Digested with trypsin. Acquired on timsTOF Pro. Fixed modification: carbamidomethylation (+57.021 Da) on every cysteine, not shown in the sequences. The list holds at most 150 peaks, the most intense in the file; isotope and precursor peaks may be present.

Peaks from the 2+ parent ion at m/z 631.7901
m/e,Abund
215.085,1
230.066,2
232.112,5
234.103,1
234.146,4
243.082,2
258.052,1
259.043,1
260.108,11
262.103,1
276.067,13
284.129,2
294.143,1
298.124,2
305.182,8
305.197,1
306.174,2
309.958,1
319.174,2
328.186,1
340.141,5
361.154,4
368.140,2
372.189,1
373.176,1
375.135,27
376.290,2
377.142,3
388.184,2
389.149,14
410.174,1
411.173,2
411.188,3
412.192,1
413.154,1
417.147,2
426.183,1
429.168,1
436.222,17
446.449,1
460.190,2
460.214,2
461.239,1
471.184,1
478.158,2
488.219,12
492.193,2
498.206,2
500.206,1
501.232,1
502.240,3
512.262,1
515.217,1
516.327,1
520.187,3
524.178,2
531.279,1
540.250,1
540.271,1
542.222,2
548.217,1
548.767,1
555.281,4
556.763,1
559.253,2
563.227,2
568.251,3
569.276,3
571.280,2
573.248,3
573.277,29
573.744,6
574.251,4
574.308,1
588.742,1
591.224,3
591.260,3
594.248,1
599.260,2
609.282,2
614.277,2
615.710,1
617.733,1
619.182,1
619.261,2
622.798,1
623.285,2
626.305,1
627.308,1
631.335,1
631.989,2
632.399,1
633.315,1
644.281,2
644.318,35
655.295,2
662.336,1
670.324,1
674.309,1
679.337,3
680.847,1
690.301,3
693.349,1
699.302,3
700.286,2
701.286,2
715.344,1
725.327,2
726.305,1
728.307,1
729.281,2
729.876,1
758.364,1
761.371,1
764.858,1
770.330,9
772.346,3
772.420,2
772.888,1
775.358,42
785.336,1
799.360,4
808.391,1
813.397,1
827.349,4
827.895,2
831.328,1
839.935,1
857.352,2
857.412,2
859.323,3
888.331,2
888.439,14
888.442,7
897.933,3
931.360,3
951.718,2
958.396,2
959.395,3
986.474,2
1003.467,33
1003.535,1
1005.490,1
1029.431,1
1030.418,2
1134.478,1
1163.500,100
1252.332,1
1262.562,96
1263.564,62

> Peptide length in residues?
It has 11 residues.

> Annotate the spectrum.
234.146 = y2 +SK; 305.182 = y3 +A; 436.222 = y4 +M; 573.277 = y5 +H; 644.318 = y6 +A; 775.358 = y7 +M; 388.184 = y7^2; 888.442 = y8 +L; 1003.467 = y9 +D; 502.240 = y9^2; 1163.500 = y10 +C; 260.108 = b2 +VC; 375.135 = b3 +D; 488.219 = b4 +L; 619.261 = b5 +M; 690.301 = b6 +A; 827.349 = b7 +H; 958.396 = b8 +M; 1029.431 = b9 +A; 515.217 = b9^2; 626.305 = y6-H2O; 573.248 = y10-H2O^2; 573.744 = y10-NH3^2; 232.112 = a2; 591.260 = a5; 799.360 = a7; 623.285 = p-NH3^2; 1262.562 = p; 276.067 = internal-CD; 389.149 = internal-CDL; 471.184 = internal-MAHM; 520.187 = internal-CDLM; 574.251 = y10-NH3^2+i; 627.308 = y6-H2O+i; 1263.564 = p+i

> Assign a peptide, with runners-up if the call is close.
{"VCDLMAHMASK": "99%"}

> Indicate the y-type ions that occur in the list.
y2, y3, y4, y5, y6, y7, y8, y9 and y10.